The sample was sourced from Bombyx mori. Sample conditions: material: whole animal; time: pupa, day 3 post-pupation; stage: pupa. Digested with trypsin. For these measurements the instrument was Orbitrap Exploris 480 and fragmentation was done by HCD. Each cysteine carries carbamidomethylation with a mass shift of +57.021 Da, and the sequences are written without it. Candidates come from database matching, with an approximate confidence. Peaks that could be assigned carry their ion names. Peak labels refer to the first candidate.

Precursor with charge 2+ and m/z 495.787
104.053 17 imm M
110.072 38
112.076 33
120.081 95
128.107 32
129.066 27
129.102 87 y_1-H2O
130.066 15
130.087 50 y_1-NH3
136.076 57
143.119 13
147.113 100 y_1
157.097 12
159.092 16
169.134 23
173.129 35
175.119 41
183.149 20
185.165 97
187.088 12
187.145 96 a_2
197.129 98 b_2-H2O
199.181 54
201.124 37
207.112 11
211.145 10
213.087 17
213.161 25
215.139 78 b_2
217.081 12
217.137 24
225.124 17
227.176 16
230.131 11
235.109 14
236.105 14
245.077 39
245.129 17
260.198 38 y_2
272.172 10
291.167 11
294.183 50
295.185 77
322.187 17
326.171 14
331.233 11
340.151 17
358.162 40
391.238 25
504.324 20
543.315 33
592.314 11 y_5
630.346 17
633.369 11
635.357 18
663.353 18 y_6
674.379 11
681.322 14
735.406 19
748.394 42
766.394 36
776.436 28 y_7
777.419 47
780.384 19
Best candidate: TLLASMNLK
Assignment confidence: confident
Modifications: none; Molecular formula: C43H79N11O13S; Theoretical neutral mass: 989.5580 Da; Protein match: GATOR complex protein MIOS (A0A8R2QTC1); Protein's organism: Bombyx mori; Order not fixed by the main ion series: T1-L2, S5-N7